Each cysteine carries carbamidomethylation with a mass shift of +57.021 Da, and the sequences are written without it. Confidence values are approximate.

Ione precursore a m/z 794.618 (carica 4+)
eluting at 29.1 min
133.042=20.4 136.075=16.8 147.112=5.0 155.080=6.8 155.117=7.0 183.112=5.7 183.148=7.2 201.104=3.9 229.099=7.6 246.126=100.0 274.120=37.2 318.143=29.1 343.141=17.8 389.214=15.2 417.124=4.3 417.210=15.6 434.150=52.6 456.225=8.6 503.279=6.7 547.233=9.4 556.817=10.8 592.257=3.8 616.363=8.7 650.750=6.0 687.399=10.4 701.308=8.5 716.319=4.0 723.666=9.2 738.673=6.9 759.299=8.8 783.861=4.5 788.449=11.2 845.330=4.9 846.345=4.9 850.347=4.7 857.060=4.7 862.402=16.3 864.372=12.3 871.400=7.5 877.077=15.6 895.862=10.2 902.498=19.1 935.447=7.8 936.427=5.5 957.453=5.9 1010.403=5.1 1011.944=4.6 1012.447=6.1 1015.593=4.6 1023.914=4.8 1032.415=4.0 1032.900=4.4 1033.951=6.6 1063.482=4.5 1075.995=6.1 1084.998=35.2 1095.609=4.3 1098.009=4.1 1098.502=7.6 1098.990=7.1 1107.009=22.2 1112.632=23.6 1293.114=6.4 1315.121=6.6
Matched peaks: 133.042: a1 | 136.075: immonium Y | 147.112: y1 | 155.080: int. PG | 246.126: a2 | 274.120: b2 | 318.143: int. PGY | 417.210: int. PGYV | 434.150: b3 | 503.279: y4 | 547.233: b4 | 556.817: y10 2+ | 616.363: y5 | 687.399: y6 | 701.308: b6 | 788.449: y7 | 864.372: b7 | 877.077: y23 3+ | 902.498: y8 | 1023.914: b17-NH3 2+ | 1032.415: b17 2+ | 1095.609: y10-NH3 | 1098.009: y19-H2O 2+ | 1098.502: y19-NH3 2+ | 1107.009: y19 2+ | 1112.632: y10 | 1315.121: y23 2+
Rank 1: CLCLPGYVPSDKPNYCTPLNTALNLEK plus a potassium ion in place of a proton (+37.956 Da), site not determined, 0.90
From protein: Latent-transforming growth factor beta-binding protein 1 (LTBP1, Q14766)
Protein's organism: Homo sapiens
Neutral mass: 3174.443 Da

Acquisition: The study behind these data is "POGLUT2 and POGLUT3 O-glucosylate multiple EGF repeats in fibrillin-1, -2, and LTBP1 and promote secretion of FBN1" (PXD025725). Sample source (organism): Homo sapiens. Sample conditions: strain: HEK293T; material: recombinant protein purified from conditioned medium; genotype: wild type; protein: LTBP1. The digest was prepared with trypsin. Data were collected with HCD fragmentation on Q Exactive.